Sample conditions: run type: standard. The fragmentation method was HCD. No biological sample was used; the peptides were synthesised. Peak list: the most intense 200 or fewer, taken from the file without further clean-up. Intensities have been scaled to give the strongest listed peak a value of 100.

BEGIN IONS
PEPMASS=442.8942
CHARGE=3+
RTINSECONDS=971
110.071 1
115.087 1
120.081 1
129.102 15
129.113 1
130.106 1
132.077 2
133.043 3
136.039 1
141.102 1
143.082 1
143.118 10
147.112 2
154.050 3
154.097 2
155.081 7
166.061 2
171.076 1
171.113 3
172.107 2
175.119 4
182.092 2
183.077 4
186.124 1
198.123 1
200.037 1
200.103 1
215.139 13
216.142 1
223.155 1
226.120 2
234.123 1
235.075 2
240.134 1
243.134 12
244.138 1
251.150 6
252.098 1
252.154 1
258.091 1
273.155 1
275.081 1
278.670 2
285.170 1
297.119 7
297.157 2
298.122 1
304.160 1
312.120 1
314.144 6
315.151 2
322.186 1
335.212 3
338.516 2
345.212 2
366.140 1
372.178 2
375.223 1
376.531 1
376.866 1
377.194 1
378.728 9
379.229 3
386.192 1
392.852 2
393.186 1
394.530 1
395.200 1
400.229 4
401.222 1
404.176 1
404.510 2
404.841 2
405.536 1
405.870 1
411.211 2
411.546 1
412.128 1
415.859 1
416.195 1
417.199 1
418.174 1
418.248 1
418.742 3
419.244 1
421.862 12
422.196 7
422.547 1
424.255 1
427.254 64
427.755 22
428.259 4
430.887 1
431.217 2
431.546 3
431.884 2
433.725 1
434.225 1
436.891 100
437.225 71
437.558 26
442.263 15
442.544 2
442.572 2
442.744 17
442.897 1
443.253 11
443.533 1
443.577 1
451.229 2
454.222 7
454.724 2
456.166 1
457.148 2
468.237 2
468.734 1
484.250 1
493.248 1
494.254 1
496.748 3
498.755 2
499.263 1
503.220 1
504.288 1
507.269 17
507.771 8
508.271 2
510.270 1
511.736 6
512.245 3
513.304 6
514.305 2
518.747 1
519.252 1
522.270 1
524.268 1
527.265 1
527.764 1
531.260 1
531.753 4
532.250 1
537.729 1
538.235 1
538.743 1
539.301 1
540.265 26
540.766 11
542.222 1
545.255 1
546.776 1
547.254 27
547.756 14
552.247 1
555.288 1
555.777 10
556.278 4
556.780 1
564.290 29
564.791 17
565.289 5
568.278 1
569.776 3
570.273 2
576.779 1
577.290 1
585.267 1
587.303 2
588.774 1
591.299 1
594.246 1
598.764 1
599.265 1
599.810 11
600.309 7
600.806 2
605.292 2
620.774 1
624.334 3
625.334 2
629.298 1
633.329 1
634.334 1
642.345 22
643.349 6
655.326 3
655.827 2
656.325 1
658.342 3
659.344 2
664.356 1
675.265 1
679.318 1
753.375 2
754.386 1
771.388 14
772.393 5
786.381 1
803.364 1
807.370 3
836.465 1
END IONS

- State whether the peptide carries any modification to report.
  Yes, as follows: carbamidomethylation on C4.

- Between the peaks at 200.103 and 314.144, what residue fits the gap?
  For a gap of 114.041, the match is asparagine (N), with residue mass 114.043.

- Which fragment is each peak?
  y1 175.12
y3 400.23
y4²⁺ 278.67
y5²⁺ 335.21
y6²⁺ 378.73
y7²⁺ 427.25
y8²⁺ 507.27
y8³⁺ 338.52
y9²⁺ 564.29
y9³⁺ 376.53
y10²⁺ 599.81
b2 200.10
b3 314.14
b10²⁺ 576.78
y4-NH3 539.30
y7-H2O²⁺ 418.25
y7-NH3²⁺ 418.74
y8-NH3²⁺ 498.76
y9-H2O²⁺ 555.29
y9-NH3²⁺ 555.78
y10-NH3²⁺ 591.30
b2-H2O 182.09
b2-NH3 183.08
b3-NH3 297.12
b4-H2O 456.17
b4-NH3 457.15
a2 172.11
parent-H2O³⁺ 436.89
parent³⁺ 442.90
internal PQ-CO 198.12
internal PQ 226.12
internal C[Carbamidomethyl]P 258.09
internal NC[Carbamidomethyl] 275.08
immonium R 129.11
immonium C(cam) 133.04
b3-NH3 isotope 298.12
y9³⁺ isotope 376.87
y6²⁺ isotope 379.23
y7-NH3²⁺ isotope 419.24
y7²⁺ isotope 427.76
y7²⁺ 2nd isotope 428.26
parent-H2O³⁺ isotope 437.23
parent-H2O³⁺ 2nd isotope 437.56
y8²⁺ isotope 507.77
y8²⁺ 2nd isotope 508.27
y9-NH3²⁺ isotope 556.28
y9-NH3²⁺ 2nd isotope 556.78
y9²⁺ isotope 564.79
y9²⁺ 2nd isotope 565.29
y10²⁺ isotope 600.31
y10²⁺ 2nd isotope 600.81

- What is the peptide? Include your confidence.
  QANC[Carbamidomethyl]PSLRPQR
Probability correct: 99%